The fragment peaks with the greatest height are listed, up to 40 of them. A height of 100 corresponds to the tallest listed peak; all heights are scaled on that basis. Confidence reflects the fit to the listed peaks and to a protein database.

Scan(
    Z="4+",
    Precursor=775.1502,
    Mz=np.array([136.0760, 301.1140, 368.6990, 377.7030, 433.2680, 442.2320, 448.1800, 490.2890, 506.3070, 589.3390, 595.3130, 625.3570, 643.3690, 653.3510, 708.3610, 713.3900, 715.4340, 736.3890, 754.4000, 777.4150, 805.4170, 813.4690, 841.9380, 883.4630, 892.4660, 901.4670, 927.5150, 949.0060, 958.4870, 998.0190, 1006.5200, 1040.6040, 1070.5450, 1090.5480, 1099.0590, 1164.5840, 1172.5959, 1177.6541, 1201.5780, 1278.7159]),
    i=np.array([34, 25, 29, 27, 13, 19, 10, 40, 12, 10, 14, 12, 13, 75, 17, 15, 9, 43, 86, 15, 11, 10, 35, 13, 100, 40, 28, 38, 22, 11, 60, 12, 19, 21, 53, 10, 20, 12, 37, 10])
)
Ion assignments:
136.0760	immonium Y
301.1140	int GQD
433.2680	b(2)
448.1800	int FGQD
490.2890	b(3)
506.3070	y(4)
589.3390	y(10)^2
595.3130	y(15)^3
625.3570	a(4)
643.3690	y(5)
653.3510	b(4)
713.3900	y(12)^2
736.3890	b(5)-H2O
754.4000	b(5)
777.4150	y(13)^2
813.4690	y(7)
841.9380	y(14)^2
883.4630	b(6)-H2O
892.4660	y(15)^2
901.4670	b(6)
927.5150	y(8)
949.0060	y(16)^2
958.4870	b(7)
998.0190	y(17)-NH3^2
1006.5200	y(17)^2
1040.6040	y(9)
1070.5450	y(18)^2
1090.5480	y(19)-NH3^2
1099.0590	y(19)^2
1172.5959	y(20)^2
1177.6541	y(10)
1201.5780	b(9)
1278.7159	y(11)
Peptide matches:
- (+304.21)-GAGYTFGQDITEQFTHINGLHFIAR - near certain
Modifications: an iTRAQ 8-plex tag on the N-terminus
Error: -0.2 ppm
Explained intensity: 89%
Cleavages seen: 19 of 24
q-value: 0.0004
Neutral mass: 3096.572 Da
Residues whose order the peaks leave open: G1-A2, G19-L20, F22-R25

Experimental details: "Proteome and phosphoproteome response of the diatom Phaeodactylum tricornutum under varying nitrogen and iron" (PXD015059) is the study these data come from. The sample was obtained from Phaeodactylum tricornutum. Sample details: material: cells. Protein cleavage by trypsin. Run on LTQ Orbitrap Velos.